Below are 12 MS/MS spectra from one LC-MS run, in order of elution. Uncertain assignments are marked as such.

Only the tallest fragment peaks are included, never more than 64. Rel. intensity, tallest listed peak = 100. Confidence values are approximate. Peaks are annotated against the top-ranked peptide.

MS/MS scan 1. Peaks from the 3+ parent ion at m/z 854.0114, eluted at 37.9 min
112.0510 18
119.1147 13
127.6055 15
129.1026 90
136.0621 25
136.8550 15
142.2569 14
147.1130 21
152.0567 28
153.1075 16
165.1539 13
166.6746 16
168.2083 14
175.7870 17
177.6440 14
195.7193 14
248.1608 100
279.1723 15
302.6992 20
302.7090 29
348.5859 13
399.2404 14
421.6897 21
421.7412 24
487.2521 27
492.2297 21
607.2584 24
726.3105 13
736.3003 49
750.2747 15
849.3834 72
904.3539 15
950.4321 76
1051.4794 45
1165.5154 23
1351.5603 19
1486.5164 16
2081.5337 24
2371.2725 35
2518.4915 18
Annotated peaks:
129.1026,y1-H2O
147.1130,y1
248.1608,y2
487.2521,b5
492.2297,y4
607.2584,y5
736.3003,y6
849.3834,y7
904.3539,b16-NH3++
950.4321,y8
1051.4794,y9
1165.5154,y10
Sequence: KSDGVKES(ph)S(ph)ESTNTTIEDEDTK - speculative, 25%; alternatively KSDGVKESS(ph)ES(ph)TNTTIEDEDTK - speculative, 25%; alternatively KSDGVKES(ph)SES(ph)TNTTIEDEDTK - speculative, 25%
Precursor neutral mass: 2559.012 Da

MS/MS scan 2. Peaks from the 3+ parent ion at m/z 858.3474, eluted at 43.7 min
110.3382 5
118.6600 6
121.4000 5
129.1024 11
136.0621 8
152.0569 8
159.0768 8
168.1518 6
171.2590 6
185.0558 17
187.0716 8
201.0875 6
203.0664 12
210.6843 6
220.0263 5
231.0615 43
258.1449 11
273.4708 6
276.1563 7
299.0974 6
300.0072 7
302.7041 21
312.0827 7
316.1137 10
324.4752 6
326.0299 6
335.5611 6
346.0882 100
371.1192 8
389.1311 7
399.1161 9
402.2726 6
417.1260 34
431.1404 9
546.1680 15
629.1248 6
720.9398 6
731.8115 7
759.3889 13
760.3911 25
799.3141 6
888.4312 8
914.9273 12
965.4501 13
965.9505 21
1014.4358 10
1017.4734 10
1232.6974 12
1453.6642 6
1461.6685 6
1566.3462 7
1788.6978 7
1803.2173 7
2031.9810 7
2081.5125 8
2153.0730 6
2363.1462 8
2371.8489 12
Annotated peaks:
129.1024,y1-H2O
159.0768,internal TG
187.0716,internal DA
201.0875,internal AE
203.0664,a2
231.0615,b2
258.1449,y2-H2O
276.1563,y2
316.1137,internal DAE
346.0882,b3
389.1311,a4
399.1161,b4-H2O
417.1260,b4
431.1404,internal DDAE
546.1680,b5
759.3889,y6
799.3141,b8-H2O
888.4312,y7
914.9273,y16-H3PO4++
965.4501,y17-H3PO4++
965.9505,y17-H3PO4++ 13C
1014.4358,y17++
1017.4734,y8
Sequence: DDDAETGLT(ph)DGEEKEEPKEEEK - good, 85%; alternatively DDDAET(ph)GLTDGEEKEEPKEEEK - speculative, 5%
Error: -0.8 ppm; Backbone bonds with an ion: 8 of 21; Precursor neutral mass: 2572.020 Da

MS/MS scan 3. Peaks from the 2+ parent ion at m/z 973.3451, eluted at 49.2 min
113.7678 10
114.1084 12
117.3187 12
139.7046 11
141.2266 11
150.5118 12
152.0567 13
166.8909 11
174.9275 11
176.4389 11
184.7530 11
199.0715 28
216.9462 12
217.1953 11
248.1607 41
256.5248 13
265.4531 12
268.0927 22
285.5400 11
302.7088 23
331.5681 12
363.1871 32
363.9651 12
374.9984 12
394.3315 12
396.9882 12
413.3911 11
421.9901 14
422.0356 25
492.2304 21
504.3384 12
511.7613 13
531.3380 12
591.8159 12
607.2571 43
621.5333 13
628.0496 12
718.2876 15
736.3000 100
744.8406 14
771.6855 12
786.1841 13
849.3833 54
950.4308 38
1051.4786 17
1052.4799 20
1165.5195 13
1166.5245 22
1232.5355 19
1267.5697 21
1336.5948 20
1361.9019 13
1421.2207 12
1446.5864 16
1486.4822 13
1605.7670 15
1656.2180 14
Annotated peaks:
199.0715,b2-H3PO4
248.1607,y2
363.1871,y3
492.2304,y4
607.2571,y5
718.2876,y6-H2O
736.3000,y6
849.3833,y7
950.4308,y8
1051.4786,y9
1052.4799,y9 13C
1165.5195,y10
Sequence: ES(ph)SES(ph)TNTTIEDEDTK - tentative, 40%; alternatively ESS(ph)ES(ph)TNTTIEDEDTK - speculative, 25%; alternatively ES(ph)S(ph)ESTNTTIEDEDTK - speculative, 15%; alternatively ES(ph)SEST(ph)NTTIEDEDTK - speculative, 5%
Precursor neutral mass: 1944.676 Da

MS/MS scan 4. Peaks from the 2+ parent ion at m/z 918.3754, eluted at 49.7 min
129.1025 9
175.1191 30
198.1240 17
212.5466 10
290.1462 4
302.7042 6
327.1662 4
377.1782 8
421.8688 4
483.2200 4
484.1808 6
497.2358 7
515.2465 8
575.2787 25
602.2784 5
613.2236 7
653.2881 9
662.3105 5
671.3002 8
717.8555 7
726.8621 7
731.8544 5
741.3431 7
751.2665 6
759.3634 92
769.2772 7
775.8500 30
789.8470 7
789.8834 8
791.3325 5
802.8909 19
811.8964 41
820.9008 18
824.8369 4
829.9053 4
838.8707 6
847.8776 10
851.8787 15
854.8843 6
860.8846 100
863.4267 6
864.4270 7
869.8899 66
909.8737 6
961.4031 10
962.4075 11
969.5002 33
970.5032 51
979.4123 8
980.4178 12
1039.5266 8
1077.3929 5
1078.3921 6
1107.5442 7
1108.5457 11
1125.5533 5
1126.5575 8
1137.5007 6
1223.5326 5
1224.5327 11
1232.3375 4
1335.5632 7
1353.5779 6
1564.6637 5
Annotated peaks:
175.1191,y1
290.1462,y2
377.1782,y3
484.1808,b4
515.2465,b5-H3PO4
575.2787,y5
602.2784,b6-H3PO4
613.2236,b5
662.3105,y6
759.3634,y7
769.2772,b7-H3PO4
969.5002,y9
979.4123,b9-H3PO4
1077.3929,b9
1078.3921,b9 13C
1125.5533,y11-H3PO4
1223.5326,y11
Sequence: TSS(ph)KESS(ph)PIPSPTSDR - speculative, 35%; alternatively T(ph)SSKESS(ph)PIPSPTSDR - speculative, 30%; alternatively TS(ph)SKESS(ph)PIPSPTSDR - speculative, 25%
Precursor neutral mass: 1834.736 Da

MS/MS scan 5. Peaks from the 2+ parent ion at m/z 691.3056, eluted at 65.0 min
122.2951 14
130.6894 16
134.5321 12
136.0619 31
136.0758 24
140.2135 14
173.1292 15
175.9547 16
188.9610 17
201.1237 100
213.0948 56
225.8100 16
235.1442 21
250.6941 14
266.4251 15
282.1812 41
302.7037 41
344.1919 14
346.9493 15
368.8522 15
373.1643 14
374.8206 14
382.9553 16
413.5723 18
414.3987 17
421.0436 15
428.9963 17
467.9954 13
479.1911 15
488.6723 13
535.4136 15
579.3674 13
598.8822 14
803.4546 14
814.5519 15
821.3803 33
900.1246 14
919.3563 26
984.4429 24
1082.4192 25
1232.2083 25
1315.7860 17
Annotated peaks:
136.0758,imm. Y
173.1292,a2
201.1237,b2
282.1812,b3-H2O
344.1919,y4-H3PO4
821.3803,y8-H3PO4
919.3563,y8
984.4429,y9-H3PO4
1082.4192,y9
Sequence: ISVYYNEAT(ph)GGK - good, 90%
Error: +0.3 ppm; Backbone bonds with an ion: 3 of 11; Precursor neutral mass: 1380.597 Da

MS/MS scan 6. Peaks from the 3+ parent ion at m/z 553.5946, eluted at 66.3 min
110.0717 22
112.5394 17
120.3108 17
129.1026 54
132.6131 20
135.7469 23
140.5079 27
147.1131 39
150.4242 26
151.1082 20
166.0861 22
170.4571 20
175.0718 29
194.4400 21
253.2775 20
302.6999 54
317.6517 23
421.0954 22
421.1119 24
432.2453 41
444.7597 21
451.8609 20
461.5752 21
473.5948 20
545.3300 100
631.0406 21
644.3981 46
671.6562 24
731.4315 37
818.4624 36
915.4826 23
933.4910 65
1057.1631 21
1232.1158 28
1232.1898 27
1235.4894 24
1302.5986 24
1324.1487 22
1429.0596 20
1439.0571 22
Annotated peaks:
129.1026,y1-H2O
147.1131,y1
432.2453,y4
545.3300,y5
644.3981,y6
731.4315,y7
818.4624,y8
915.4826,y9-H2O
933.4910,y9
Sequence: M(ox)SKS(ph)PVDSSVLEGVK - fair, 75%; alternatively M(ox)S(ph)KSPVDSSVLEGVK - speculative, 20%
Precursor neutral mass: 1657.762 Da

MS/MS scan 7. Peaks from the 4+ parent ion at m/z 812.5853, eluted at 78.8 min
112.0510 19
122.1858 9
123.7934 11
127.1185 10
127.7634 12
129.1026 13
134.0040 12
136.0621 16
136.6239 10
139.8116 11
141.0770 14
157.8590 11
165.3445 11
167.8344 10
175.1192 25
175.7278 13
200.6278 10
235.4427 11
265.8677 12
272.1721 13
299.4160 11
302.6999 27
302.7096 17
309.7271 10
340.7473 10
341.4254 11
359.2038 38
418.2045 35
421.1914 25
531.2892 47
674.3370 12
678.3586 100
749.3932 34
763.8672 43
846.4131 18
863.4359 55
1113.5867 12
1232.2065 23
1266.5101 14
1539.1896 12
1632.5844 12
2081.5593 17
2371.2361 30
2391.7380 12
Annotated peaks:
175.1192,y1
418.2045,y3
531.2892,y4
678.3586,y5
749.3932,y6
846.4131,y7-NH3
863.4359,y7
Sequence: GERGEDS(ph)S(ph)EEKHLEEPGETQNAFLNER - tentative, 45%; alternatively GERGEDS(ph)SEEKHLEEPGET(ph)QNAFLNER - speculative, 10%; alternatively GERGEDSS(ph)EEKHLEEPGET(ph)QNAFLNER - speculative, 5%
Precursor neutral mass: 3246.312 Da

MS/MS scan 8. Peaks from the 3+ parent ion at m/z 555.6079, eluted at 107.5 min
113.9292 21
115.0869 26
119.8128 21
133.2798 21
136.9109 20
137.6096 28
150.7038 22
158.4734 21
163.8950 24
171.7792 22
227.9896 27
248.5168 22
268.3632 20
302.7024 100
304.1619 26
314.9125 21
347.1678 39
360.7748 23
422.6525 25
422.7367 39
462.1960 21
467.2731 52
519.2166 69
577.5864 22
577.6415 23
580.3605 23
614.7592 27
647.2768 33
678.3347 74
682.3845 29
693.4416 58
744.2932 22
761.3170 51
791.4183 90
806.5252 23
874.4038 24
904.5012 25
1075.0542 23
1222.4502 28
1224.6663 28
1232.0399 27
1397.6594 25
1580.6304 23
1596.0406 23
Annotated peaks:
347.1678,y3
462.1960,y4
467.2731,b5-H3PO4
519.2166,y5
580.3605,b6-H3PO4
647.2768,y6
678.3347,b6
693.4416,b7-H3PO4
744.2932,y7-NH3
761.3170,y7
791.4183,b7
806.5252,b8-H3PO4
874.4038,y8
904.5012,b8
Sequence: RGIS(ph)ALLLNQGDGDR - firm, 99%
Error: -1.5 ppm; Backbone bonds with an ion: 7 of 14; Precursor neutral mass: 1663.802 Da

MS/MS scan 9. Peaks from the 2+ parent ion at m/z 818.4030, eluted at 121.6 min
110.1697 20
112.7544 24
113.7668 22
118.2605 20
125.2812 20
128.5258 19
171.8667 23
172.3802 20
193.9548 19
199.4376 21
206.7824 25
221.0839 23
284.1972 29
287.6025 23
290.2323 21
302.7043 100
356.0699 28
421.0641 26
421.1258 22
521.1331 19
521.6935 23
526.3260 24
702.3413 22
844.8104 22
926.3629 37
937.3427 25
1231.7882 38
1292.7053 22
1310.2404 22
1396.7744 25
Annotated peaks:
284.1972,b3
526.3260,b5
702.3413,y6
926.3629,y8
Sequence: AVLLEALGS(ph)PSEDVR - good, 90%
Error: -0.1 ppm; Backbone bonds with an ion: 4 of 14; Precursor neutral mass: 1634.791 Da

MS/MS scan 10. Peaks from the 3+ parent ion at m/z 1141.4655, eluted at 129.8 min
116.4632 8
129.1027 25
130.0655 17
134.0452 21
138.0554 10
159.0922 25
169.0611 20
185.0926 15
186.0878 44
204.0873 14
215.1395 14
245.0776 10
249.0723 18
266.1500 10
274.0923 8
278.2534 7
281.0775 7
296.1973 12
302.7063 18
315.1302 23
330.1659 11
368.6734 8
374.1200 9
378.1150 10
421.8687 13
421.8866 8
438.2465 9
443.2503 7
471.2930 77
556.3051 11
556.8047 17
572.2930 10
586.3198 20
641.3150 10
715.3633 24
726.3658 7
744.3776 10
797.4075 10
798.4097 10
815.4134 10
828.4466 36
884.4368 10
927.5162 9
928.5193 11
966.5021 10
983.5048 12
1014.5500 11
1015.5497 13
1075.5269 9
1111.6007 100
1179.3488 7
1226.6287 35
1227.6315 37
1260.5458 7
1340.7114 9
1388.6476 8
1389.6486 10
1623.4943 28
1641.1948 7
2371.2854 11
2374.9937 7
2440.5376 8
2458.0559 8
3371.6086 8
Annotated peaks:
134.0452,y1
215.1395,b2
249.0723,y2
296.1973,b3-H2O
378.1150,y3
443.2503,b4
572.2930,b5
726.3658,b7-H2O
744.3776,b7
797.4075,b8-H2O
815.4134,b8
884.4368,b9-H2O
983.5048,b10-H2O
1179.3488,y10-H3PO4
1388.6476,b15
1389.6486,b15 13C
1623.4943,y13
Sequence: LTVEEATASVSEGGGLQGISMKDS(ph)DEEDEEDD - tentative, 50%; alternatively LTVEEATASVSEGGGLQGIS(ph)MKDSDEEDEEDD - tentative, 40%
Precursor neutral mass: 3421.375 Da

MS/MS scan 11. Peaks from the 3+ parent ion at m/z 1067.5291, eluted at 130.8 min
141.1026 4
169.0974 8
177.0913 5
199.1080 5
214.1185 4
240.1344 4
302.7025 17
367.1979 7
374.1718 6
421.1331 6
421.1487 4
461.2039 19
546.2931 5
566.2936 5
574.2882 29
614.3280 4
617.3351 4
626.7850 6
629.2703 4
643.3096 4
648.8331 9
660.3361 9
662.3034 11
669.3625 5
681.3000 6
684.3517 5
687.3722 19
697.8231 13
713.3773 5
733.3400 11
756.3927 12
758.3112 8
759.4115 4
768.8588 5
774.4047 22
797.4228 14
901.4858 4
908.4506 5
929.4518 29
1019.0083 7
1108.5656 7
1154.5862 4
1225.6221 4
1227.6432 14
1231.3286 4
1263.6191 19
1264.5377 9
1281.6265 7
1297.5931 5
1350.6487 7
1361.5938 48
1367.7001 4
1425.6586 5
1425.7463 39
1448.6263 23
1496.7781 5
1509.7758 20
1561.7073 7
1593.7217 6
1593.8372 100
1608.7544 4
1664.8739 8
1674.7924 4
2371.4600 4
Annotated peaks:
214.1185,internal AAA
240.1344,internal PAA
367.1979,internal PAPT
614.3280,y15++
617.3351,y7
629.2703,b6
660.3361,b7-H3PO4
713.3773,y17++
758.3112,b7
759.4115,y9
797.4228,y19++
901.4858,y11
1154.5862,b13-H3PO4
1225.6221,b14-H3PO4
1227.6432,y15
1367.7001,b16-H3PO4
1425.7463,y17
1496.7781,y18
1509.7758,b18-H3PO4
1593.8372,y19
1664.8739,y20
Sequence: S(ph)PPGPLEPSPAAAAAAAAPAPTPAASAAAAAATAGAR - good, 90%
Error: -0.3 ppm; Backbone bonds with an ion: 10 of 36; Precursor neutral mass: 3199.565 Da

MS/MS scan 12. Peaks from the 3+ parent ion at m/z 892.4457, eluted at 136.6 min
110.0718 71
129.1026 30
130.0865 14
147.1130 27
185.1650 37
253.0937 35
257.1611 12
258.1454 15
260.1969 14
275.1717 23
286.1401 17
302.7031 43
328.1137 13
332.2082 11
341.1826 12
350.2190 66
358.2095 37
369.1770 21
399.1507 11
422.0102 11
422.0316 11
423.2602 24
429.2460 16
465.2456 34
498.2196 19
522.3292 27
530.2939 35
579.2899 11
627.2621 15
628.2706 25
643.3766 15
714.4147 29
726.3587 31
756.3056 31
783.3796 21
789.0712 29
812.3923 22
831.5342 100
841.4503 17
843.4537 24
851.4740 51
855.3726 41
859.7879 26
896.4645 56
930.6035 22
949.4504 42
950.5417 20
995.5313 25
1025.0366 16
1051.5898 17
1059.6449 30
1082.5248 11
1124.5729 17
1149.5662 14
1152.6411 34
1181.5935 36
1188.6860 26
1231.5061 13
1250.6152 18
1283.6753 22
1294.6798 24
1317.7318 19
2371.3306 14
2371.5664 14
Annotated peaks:
110.0718,imm. H
129.1026,y1-H2O
130.0865,y1-NH3
147.1130,y1
185.1650,a2
253.0937,internal HD
257.1611,y2-H2O
258.1454,y2-NH3
275.1717,y2
286.1401,internal VEG
332.2082,b3-H2O
350.2190,b3
358.2095,y3-H3PO4
429.2460,y4-H3PO4
465.2456,b4
530.2939,y5-H3PO4
579.2899,b5
628.2706,y5
643.3766,y6-H3PO4
714.4147,y7-H3PO4
726.3587,b6
783.3796,b7
812.3923,y7
841.4503,y16-H3PO4++
851.4740,y8-H3PO4
859.7879,parent-H3PO4+++
896.4645,b8
949.4504,y8
950.5417,y9-H3PO4
995.5313,b9
1051.5898,y10-H3PO4
1124.5729,b10
1149.5662,y10
1152.6411,y11-H3PO4
1181.5935,b11
1250.6152,y11
1283.6753,y12-H3PO4
1294.6798,b12
Sequence: VIHDNFGIVEGLMTTVHAITAT(ph)QK - firm, 98%
Error: -1.4 ppm; Backbone bonds with an ion: 17 of 23; Precursor neutral mass: 2674.315 Da

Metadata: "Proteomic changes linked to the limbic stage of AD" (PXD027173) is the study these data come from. The sample analysed here came from Homo sapiens. Conditions of this sample: material: brain tissue, CA1 field of hippocampus; clinical group: Alzheimer's disease (Braak stage III-IV); extract: Fe(III)-IMAC phosphopeptide enrichment. The sample was digested using trypsin. The measurements used Q Exactive HF as the mass spectrometer and HCD for fragmentation.